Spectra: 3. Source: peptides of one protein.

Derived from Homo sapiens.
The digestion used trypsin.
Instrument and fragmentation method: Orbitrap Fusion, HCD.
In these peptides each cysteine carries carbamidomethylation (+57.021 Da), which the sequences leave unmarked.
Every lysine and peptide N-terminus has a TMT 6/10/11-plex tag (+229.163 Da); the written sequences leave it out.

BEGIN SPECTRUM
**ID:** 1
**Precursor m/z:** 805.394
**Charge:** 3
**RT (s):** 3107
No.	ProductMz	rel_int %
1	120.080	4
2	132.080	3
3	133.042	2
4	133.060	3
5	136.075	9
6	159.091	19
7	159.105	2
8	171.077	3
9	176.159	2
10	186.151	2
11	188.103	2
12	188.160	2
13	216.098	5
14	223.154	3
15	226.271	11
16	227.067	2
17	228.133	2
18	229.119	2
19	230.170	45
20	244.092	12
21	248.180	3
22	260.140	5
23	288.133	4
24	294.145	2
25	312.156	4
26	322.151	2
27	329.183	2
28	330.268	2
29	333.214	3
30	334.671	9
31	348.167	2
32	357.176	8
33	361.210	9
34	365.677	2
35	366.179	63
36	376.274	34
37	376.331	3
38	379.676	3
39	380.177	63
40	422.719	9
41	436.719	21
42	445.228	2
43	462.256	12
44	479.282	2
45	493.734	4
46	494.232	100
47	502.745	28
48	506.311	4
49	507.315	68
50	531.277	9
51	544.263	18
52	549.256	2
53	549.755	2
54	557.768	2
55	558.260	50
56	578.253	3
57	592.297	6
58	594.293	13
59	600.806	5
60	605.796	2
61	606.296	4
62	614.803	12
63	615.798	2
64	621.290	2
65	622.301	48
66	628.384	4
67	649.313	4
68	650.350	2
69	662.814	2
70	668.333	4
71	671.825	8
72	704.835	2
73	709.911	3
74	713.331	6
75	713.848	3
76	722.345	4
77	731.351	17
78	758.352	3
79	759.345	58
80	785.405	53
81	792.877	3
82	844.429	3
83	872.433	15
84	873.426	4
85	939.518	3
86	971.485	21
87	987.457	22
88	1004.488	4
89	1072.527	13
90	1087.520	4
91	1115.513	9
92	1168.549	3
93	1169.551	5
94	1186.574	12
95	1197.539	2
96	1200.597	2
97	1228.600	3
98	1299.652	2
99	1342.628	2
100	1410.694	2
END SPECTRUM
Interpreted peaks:
ion	m/z
y1 +K	376.274
y2 +M	507.315
y4 +YD	785.405
y5 +W	971.485
y6 +T	1072.527
y7 +N	1186.574
y8 +L	1299.652
b1 +M	361.210
b2 +T	462.256
b4 +CH	759.345
b4++	380.177
b5 +I	872.433
b5++	436.719
b6 +D	987.457
b6++	494.232
b7 +Q	1115.513
b7++	558.260
b8 +L	1228.600
b8++	614.803
b9++ +N	671.825
b10++ +T	722.345
y7-NH3	1169.551
y9-NH3	1410.694
b7-H2O++	549.256
b8-H2O++	605.796
b9-H2O++	662.814
a1	333.214
a3	594.293
a4	731.351
a5	844.429
a7	1087.520
a8	1200.597
int(NT-CO)	188.103
int(NT)	216.098
int(LN)	228.133
int(ID)	229.119
int(DQ)	244.092
int(TW-CO)	260.140
int(TW)	288.133
int(LNT)	329.183
int(IDQ)	357.176
int(HID)	366.179
imm. C(cam)	133.042
imm. Y	136.075
imm. W	159.091
whole tag	230.170
b7-H2O++ isotope	549.755
b8-H2O++ isotope	606.296
Peptide call: MTCHIDQLNTWYDMK
Probability: 0.99

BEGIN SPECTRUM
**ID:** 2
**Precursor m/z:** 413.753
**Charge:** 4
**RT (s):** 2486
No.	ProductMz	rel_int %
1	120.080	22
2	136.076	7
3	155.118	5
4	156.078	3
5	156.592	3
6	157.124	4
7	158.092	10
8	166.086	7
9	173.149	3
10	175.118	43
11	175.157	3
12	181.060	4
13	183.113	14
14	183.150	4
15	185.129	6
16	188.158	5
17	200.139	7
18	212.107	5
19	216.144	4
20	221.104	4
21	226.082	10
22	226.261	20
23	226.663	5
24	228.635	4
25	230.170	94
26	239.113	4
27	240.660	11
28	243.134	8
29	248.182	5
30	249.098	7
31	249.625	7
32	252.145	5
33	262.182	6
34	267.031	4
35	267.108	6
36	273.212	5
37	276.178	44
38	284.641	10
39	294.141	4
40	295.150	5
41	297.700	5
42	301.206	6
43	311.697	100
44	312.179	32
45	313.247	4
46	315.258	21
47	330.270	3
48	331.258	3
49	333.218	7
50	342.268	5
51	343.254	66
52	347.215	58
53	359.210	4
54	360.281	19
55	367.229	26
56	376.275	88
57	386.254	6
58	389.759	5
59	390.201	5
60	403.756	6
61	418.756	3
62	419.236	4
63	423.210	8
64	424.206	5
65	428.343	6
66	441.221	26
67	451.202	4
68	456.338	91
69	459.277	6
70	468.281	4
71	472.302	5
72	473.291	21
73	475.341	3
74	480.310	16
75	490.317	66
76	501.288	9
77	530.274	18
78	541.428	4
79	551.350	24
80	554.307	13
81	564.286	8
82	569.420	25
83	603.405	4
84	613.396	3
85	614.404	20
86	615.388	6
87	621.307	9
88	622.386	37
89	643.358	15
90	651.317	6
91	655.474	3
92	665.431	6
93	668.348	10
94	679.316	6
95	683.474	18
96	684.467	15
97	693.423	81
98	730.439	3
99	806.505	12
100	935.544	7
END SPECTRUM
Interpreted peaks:
ion	m/z
y1 +K	376.275
y2 +N	490.317
y3 +L	603.405
b1 +H	367.229
b2 +L	480.310
b2++	240.660
b3 +A	551.350
b3++	276.178
b4 +A	622.386
b4++	311.697
b5 +A	693.423
b5++	347.215
b6 +L	806.505
b6++	403.756
b7 +E	935.544
b7++	468.281
y2-NH3	473.291
b7-H2O++	459.277
a5	665.431
int(LA)	185.129
int(LE)	243.134
whole tag	230.170
Peptide call: HLAAALENLNK
Probability: 0.99

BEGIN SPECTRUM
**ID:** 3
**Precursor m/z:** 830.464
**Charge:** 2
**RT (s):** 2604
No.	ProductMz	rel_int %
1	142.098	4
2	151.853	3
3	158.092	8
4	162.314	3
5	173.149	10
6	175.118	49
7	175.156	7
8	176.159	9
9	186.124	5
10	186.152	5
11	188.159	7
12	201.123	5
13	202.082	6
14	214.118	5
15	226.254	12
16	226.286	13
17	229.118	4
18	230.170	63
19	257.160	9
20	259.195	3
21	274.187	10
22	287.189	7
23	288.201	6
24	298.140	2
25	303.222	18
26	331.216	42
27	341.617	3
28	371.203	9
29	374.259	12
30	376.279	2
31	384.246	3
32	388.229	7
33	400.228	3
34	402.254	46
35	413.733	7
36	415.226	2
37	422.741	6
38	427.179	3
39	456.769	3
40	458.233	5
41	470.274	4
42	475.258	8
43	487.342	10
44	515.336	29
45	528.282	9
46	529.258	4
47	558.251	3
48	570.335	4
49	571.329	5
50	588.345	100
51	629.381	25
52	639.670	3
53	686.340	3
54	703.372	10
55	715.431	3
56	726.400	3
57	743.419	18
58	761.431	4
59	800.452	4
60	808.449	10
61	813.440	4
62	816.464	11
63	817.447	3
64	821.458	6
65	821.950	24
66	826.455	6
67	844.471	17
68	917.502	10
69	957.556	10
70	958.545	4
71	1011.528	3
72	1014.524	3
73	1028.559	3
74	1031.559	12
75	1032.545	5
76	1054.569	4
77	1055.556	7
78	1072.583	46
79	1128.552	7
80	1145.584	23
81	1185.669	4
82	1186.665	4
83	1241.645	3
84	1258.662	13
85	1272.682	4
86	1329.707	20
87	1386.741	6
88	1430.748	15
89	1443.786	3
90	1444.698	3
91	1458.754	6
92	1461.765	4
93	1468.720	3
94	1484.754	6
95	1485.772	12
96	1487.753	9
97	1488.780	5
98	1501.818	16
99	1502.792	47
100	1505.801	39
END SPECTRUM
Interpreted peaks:
ion	m/z
y1 +R	175.118
y2 +V	274.187
y3 +N	388.229
y4 +S	475.258
y5 +L	588.345
y6 +D	703.372
y7 +L	816.464
y8 +T	917.502
y9 +N	1031.559
y10 +N	1145.584
y11 +L	1258.662
y12 +A	1329.707
b1 +T	331.216
b2 +A	402.254
b3 +L	515.336
b4 +N	629.381
b5 +N	743.419
b6 +T	844.471
b7 +L	957.556
b8 +D	1072.583
b9 +L	1185.669
b10 +S	1272.682
b11 +N	1386.741
y1-NH3	158.092
y2-NH3	257.160
y3-NH3	371.203
y4-NH3	458.233
y5-H2O	570.335
y6-NH3	686.340
y9-NH3	1014.524
y10-NH3	1128.552
y11-NH3	1241.645
b2-H2O	384.246
b5-NH3	726.400
b6-H2O	826.455
b8-H2O	1054.569
b8-NH3	1055.556
a1	303.222
a2	374.259
a3	487.342
a5	715.431
p-H2O++	821.458
p-NH3++	821.950
int(NV-CO)	186.124
int(LS)	201.123
int(SN)	202.082
int(NV)	214.118
int(LD)	229.118
whole tag	230.170
b9 isotope	1186.665
Peptide call: TALNNTLDLSNVR
Probability: 0.99

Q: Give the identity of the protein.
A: WASH complex subunit 5 (WASHC5, Q12768).

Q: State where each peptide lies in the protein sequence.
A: TALNNTLDLSNVR (312-324), MTCHIDQLNTWYDMK (836-850), HLAAALENLNK (975-985).

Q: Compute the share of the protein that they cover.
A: Residues covered: 39; residues in the protein: 1159; coverage: 3%.